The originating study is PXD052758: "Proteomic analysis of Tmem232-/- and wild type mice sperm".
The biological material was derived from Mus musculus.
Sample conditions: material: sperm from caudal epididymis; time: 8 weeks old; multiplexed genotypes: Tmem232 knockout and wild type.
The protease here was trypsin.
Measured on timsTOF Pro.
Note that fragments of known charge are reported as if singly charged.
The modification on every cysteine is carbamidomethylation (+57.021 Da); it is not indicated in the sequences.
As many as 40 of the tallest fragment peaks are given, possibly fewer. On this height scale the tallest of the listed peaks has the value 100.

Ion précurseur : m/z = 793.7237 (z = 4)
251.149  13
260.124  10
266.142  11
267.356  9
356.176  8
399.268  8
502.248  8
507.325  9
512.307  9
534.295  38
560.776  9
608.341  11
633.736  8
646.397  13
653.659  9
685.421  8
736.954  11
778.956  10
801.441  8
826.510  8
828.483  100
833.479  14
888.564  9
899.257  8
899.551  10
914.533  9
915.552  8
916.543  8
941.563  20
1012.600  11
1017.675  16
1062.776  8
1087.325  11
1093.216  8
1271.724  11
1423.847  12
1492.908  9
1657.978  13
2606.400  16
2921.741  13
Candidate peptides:
1. HLPSVPGLLKLFGLTTILSATALGFLAHKR - probable, 90%
Calculated monoisotopic mass: 3170.8696 Da
Explained intensity: 49%
Bonds covered: 8 of 29
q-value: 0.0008
Protein: Amine oxidase [flavin-containing] B (Maob, Q8BW75)
Measured neutral mass: 3170.866 Da
Stretches of unproven order: H1-L2, P3-V5, P6-L9, K10-L14, T15-L18, S19-T21, G24-R30
Labelled peaks: 828.483 y7, 941.563 y8 +L, 1012.600 y9 +A, 1271.724 y12 +SAT, 2921.741 y28, 251.149 b2 +HL, 534.295 b5 +PSV, 914.533 b9, 736.954 b14 2+, 778.956 b15-NH3 2+, 1657.978 b16-NH3, 260.124 int. SAT